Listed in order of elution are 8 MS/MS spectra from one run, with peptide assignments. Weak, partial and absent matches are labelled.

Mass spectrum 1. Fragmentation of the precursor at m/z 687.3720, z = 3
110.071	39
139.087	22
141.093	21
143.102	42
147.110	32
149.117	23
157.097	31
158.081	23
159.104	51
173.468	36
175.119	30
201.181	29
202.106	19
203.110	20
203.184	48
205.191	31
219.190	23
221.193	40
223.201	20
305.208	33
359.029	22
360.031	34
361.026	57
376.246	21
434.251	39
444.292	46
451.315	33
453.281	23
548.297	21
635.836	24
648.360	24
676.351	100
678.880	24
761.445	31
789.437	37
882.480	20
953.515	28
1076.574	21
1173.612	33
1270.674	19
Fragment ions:
175.119 y1+
444.292 y4+
882.480 y8+
1173.612 y11+
1270.674 y12+
635.836 y12++
434.251 b1+
548.297 b3+
676.351 b4+
789.437 b5+
648.360 a4+
761.445 a5+
110.071 H immonium
Possible identities:
1. (+304.21)-EGGQLPPGHSVHDGVLR selected as M+1 - high, 99%
PTMs: an iTRAQ 8-plex tag on the N-terminus | Bonds covered: 8 of 16 | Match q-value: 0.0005 | Neutral mass: 2059.094 Da (M+1 peak)

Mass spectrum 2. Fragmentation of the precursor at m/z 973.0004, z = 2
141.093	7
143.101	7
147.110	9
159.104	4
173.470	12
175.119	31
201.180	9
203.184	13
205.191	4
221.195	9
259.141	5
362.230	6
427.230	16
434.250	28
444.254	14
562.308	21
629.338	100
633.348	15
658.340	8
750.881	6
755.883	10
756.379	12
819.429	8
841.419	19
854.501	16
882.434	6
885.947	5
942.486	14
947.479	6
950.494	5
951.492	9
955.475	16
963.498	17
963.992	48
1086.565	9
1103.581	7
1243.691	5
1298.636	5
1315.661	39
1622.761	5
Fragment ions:
175.119 y1+
444.254 y4+
629.338 y6+
841.419 y8+
755.883 y13++
434.250 b1+
562.308 b2+
633.348 b3+
819.429 b4+
947.479 b5+
1103.581 b6+
1315.661 b8+
658.340 b8++
750.881 b10++
259.141 y2-NH3+
427.230 y4-NH3+
1086.565 b6-NH3+
1298.636 b8-NH3+
963.498 precursor-H2O++
963.992 precursor-NH3++
756.379 y13++ iso1
Possible identities:
1. (+304.21)-EQAWQRPDGQPATR selected as M+1 - high, 99%
PTMs: an iTRAQ 8-plex tag on the N-terminus | Bonds covered: 9 of 13 | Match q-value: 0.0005 | Neutral mass: 1943.986 Da (M+1 peak)

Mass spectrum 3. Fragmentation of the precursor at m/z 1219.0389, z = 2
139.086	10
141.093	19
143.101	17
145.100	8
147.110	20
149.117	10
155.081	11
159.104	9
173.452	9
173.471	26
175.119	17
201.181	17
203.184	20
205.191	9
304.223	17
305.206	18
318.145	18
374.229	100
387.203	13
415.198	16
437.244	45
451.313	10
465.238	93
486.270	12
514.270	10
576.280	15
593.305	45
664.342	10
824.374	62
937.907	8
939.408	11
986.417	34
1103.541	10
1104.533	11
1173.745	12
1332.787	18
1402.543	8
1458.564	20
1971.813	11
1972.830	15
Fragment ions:
175.119 y1+
593.305 y5+
664.342 y6+
824.374 y7+
939.408 y8+
1458.564 y13+
937.907 y17++
1971.813 y18+
986.417 y18++
465.238 b1+
576.280 y5-NH3+
1104.533 b8-H2O+
437.244 a1+
155.081 int PG
318.145 int PGY
415.198 int PPGY
514.270 int PPGYV
1972.830 y18+ iso1
Possible identities:
1. (+304.21)-C(+57.02)PPGYVGSSC(+57.02)QDC(+57.02)APGYTR selected as M+1 - fairly high, 90%
PTMs: an iTRAQ 8-plex tag on the N-terminus, carbamidomethylation on C1, carbamidomethylation on C10 and carbamidomethylation on C13 | Bonds covered: 8 of 18 | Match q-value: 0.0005 | Neutral mass: 2436.063 Da (M+1 peak)

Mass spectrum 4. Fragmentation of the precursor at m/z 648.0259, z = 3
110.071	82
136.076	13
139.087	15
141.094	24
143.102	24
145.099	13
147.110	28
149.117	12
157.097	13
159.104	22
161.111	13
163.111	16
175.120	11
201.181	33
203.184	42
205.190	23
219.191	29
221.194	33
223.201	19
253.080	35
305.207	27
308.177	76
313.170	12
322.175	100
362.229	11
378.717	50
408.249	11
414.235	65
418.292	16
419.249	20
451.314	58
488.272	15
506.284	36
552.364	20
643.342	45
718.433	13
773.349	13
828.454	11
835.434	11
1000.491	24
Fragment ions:
451.314 y1+
552.364 y2+
419.249 b1+
506.284 b2+
643.342 b3+
322.175 b3++
378.717 b4++
414.235 b5++
488.272 b2-H2O+
313.170 b3-H2O++
110.071 H immonium
Possible identities:
1. (+304.21)-NSHIAIAFDDTK(+304.21) selected as M+2 - high, 99%
PTMs: an iTRAQ 8-plex tag on the N-terminus and an iTRAQ 8-plex tag on K12 | Bonds covered: 7 of 11 | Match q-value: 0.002 | Neutral mass: 1941.056 Da (M+2 peak)

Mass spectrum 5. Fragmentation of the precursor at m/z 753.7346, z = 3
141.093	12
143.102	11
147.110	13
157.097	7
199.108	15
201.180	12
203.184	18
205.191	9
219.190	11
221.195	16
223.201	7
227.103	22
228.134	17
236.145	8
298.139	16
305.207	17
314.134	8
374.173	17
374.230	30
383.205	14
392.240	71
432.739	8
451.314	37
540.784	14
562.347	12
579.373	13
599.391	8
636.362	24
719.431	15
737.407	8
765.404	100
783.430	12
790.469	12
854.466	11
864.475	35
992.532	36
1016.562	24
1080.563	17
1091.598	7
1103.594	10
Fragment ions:
451.314 y1+
579.373 y2+
783.430 y4+
854.466 y5+
1080.563 y7+
540.784 y7++
392.240 b1+
636.362 b3+
765.404 b4+
864.475 b5+
992.532 b6+
1091.598 b7+
562.347 y2-NH3+
719.431 y4-CH4SO+
790.469 y5-CH4SO+
1016.562 y7-CH4SO+
1103.594 y8-CH4SO+
737.407 a4+
199.108 int PE-CO
227.103 int PE
228.134 int VQ
298.139 int PEA
314.134 int SPE
Possible identities:
1. (+304.21)-SPFEVQVSPEAGM(+15.99)QK(+304.21) selected as M+1 - high, 99%
PTMs: an iTRAQ 8-plex tag on the N-terminus, oxidation on M13 and an iTRAQ 8-plex tag on K15 | Bonds covered: 11 of 14 | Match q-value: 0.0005 | Neutral mass: 2258.182 Da (M+1 peak)

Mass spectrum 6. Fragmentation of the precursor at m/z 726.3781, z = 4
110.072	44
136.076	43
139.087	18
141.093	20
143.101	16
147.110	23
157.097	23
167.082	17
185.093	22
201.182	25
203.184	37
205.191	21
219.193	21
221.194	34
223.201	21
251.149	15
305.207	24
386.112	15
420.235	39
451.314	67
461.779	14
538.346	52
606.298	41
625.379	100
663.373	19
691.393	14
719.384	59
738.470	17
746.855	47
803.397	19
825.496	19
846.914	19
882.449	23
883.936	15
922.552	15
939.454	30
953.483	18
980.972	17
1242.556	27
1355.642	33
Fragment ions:
451.314 y1+
538.346 y2+
625.379 y3+
738.470 y4+
825.496 y5+
922.552 y6+
461.779 y6++
420.235 b1+
606.298 b3+
719.384 b4+
882.449 b5+
953.483 b6+
1242.556 b8+
1355.642 b9+
746.855 b10++
803.397 b11++
846.914 b12++
939.454 b14++
980.972 b15-H2O++
691.393 a4+
157.097 int PS-CO
167.082 int PS-H2O
185.093 int PS
251.149 int LH
110.072 H immonium
136.076 Y immonium
Possible identities:
1. (+304.21)-DEGIYAC(+57.02)ELHLSGQTPSISSK(+304.21) selected as M+2 - high, 99%
PTMs: an iTRAQ 8-plex tag on the N-terminus, carbamidomethylation on C7 and an iTRAQ 8-plex tag on K21 | Bonds covered: 17 of 20 | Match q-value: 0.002 | Neutral mass: 2901.483 Da (M+2 peak)

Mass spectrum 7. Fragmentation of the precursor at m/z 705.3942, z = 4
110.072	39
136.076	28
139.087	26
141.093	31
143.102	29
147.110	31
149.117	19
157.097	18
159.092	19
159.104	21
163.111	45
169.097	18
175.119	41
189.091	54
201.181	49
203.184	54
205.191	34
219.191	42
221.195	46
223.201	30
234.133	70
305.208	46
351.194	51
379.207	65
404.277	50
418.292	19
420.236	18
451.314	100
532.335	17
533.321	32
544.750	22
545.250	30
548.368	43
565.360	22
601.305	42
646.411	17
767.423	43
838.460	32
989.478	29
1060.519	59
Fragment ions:
451.314 y1+
548.368 y2+
404.277 b1+
767.423 b4+
838.460 b5+
Possible identities:
1. (+304.21)-VTFDAFPGEPDK(+304.21)ELNPK(+304.21) selected as M+2 - medium, 80%
2. (+304.21)-VTFDAFPGEPDK(+304.21)ELN(+0.98)PK(+304.21) selected as M+1 - very low, 5%
Neutral mass: 2817.548 Da (M+2 peak)

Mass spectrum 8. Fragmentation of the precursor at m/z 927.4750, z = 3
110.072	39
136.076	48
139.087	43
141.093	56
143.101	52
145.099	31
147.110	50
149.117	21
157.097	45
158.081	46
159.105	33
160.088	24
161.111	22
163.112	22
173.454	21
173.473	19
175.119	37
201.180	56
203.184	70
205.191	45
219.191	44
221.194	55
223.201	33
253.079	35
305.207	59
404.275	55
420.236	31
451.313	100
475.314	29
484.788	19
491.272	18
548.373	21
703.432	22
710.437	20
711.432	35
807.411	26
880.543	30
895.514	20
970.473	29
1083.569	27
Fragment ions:
451.313 y1+
710.437 y4+
880.543 y6+
807.411 b6+
970.473 b7+
1083.569 b8+
136.076 Y immonium
Possible identities:
1. (+304.21)-AADSGTYIC(+57.02)QLSN(+0.98)DVGIATSK(+304.21) - low, 45%
2. (+304.21)-AADSGTYIC(+57.02)Q(+0.98)LSNDVGIATSK(+304.21) - very low, 10%
3. (+304.21)-AADSGTYIC(+57.02)QLSNDVGIATSK(+304.21) selected as M+1 - very low, 10%
Neutral mass: 2779.403 Da

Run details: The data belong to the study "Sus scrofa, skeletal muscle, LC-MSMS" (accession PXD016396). The sample was obtained from Sus scrofa domesticus. Weaned piglets were fed a control diet (1.31% lysine), a lysine-deficient diet (0.83%), or a lysine-deficient diet followed by rescue with the control level, to test whether satellite cells and the mTORC1 pathway mediate lysine-driven muscle growth. Longissimus dorsi muscle from day 28 was analysed by 8-plex iTRAQ proteomics, with the three diet groups multiplexed in each run. Recorded for this sample: run type: fraction series; strain: Duroc x Landrace x Large White crossbred; material: longissimus dorsi skeletal muscle; multiplexed diets: control (1.31% lysine), lysine deficiency (0.83% lysine), lysine rescue, pooled reference; fraction: 12. Proteins were proteolysed with trypsin. Instrument: Orbitrap Fusion, HCD.